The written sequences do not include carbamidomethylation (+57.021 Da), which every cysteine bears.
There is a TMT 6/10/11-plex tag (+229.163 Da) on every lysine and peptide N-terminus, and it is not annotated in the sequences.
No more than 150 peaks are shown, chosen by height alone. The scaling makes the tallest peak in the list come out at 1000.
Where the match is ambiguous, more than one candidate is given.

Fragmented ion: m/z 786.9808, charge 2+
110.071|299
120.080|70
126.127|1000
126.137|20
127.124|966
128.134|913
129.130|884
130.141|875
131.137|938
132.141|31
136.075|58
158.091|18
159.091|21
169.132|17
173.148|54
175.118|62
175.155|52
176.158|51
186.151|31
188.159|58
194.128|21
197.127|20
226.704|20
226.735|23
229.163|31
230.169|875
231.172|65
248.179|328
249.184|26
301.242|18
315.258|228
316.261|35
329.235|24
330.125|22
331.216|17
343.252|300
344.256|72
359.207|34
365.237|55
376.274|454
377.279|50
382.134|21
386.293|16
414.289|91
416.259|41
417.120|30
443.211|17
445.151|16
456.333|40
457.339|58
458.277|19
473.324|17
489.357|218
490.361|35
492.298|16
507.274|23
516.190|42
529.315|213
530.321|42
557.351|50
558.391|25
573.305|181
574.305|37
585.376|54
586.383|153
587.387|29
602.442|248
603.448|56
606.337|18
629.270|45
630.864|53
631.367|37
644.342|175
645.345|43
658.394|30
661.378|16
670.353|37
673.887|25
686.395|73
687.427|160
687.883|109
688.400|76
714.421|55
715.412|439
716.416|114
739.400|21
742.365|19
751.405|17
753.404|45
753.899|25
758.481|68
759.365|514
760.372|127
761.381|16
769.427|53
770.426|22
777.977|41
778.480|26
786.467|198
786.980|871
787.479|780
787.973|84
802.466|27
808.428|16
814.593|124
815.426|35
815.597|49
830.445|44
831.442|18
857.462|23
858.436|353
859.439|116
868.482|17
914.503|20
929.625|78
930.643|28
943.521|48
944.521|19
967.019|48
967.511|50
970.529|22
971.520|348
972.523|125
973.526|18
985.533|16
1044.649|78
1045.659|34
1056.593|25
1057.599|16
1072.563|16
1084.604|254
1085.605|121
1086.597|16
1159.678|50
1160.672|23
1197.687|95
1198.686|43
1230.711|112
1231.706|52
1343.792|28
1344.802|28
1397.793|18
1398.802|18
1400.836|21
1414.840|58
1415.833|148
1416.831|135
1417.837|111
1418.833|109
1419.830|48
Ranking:
- IADDDVILIK: 0.99
Modified residues: only the fixed ones
Mass error: -4.4 ppm
Cleavages seen: 9 of 9
Neutral mass: 1571.947 Da
Order taken from the database: none
Interpreted peaks: 126.127: reporter ion, 127.124: reporter ion, 131.137: reporter ion, 128.134: reporter ion, 129.130: reporter ion, 230.169: tag ion, 130.141: reporter ion, 786.980: p^2, 787.479: p^2 isotope, 759.365: b5, 376.274: y1, 858.436: b6, 971.520: b7, 343.252: b1, 1084.604: b8, 602.442: y3, 315.258: a1, 489.357: y2, 529.315: b3, 644.342: b4, 760.372: b5 isotope, 972.523: b7 isotope, 814.593: y5, 1085.605: b8 isotope, 859.439: b6 isotope, 1230.711: y9, 1197.687: b9, 414.289: b2, 787.973: p^2 2nd isotope, 929.625: y6, 1044.649: y7, 344.256: b1 isotope, 231.172: tag ion isotope, 603.448: y3 isotope, 1231.706: y9 isotope, 377.279: y1 isotope, 1159.678: y8, 815.597: y5 isotope, 943.521: a7, 830.445: a6, 1198.686: b9 isotope, 645.345: b4 isotope, 530.321: b3 isotope, 777.977: p-H2O^2, 490.361: y2 isotope, 316.261: a1 isotope, 1045.659: y7 isotope, 132.141: reporter ion isotope, 417.120: ADDD internal, 930.643: y6 isotope, 778.480: p-H2O^2 isotope, 1160.672: y8 isotope, 330.125: DDV internal, 126.137: reporter ion, 944.521: a7 isotope, 831.442: a6 isotope, 973.526: b7 2nd isotope, 443.211: DDVI internal, 386.293: a2, 445.151: DDDV internal, 761.381: b5 2nd isotope, 1086.597: b8 2nd isotope

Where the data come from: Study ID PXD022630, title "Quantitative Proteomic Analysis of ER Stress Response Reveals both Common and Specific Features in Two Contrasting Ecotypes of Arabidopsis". Biological source: Arabidopsis thaliana. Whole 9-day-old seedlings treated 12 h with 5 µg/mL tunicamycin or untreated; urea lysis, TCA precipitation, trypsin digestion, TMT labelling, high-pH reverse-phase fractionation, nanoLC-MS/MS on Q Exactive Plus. Proteolytic enzyme: trypsin. Fragmentation: HCD.